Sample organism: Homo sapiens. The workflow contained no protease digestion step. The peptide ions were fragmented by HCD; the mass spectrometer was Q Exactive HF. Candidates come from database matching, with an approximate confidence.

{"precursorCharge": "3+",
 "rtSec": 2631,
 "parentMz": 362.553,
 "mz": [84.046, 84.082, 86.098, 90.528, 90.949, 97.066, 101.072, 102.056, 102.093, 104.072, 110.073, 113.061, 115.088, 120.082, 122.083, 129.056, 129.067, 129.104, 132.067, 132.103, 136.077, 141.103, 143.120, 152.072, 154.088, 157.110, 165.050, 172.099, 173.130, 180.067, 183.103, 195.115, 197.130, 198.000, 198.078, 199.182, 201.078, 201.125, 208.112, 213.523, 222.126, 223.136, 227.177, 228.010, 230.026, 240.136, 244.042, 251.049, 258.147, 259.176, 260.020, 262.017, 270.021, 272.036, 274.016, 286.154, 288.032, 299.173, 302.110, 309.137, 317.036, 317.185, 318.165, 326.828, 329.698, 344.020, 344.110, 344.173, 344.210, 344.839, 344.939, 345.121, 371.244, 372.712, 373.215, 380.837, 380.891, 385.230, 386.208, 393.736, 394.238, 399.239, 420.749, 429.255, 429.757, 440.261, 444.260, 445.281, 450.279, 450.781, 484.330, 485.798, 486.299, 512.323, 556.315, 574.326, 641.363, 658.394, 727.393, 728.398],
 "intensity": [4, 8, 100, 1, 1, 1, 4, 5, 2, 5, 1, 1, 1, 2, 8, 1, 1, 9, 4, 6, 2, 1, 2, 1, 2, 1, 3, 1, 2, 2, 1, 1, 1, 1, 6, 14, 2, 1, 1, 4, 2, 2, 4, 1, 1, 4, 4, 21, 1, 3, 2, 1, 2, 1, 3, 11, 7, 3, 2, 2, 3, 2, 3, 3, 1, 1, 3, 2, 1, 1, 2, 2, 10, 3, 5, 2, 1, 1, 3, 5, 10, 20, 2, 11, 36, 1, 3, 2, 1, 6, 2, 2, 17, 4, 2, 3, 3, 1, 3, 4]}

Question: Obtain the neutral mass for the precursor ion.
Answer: Mass (neutral) 1084.637 Da, computed as (m/z − 1.00728) × 3.

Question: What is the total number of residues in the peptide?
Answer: 9 residues long.

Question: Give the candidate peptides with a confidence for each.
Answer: RELLEKQGI (prob. 99%)

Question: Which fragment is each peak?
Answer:
ion	m/z
y1	132.103
y3	317.185
y4	445.281
y5	574.326
y6 2+	344.210
b2	286.154
b3	399.239
b4	512.323
b5	641.363
y3-H2O	299.173
y5-H2O	556.315
b7-H2O 2+	440.261
a3	371.244
a4	484.330
int EKQ	386.208
imm(E-H2O)	84.046
imm(K-NH3)	84.082
imm(L/I)	86.098
imm(Q)	101.072
imm(E)	102.056

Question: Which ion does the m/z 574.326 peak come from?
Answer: mz=574.326; ion=y5; description=the last 5 residues (EKQGI), charge 1+

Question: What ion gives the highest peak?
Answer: That's imm(L/I) at m/z 86.098, in other words the immonium ion of leucine or isoleucine.

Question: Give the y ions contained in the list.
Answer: y1, y3, y4, y5 and y6.

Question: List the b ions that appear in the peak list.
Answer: b2, b3, b4 and b5.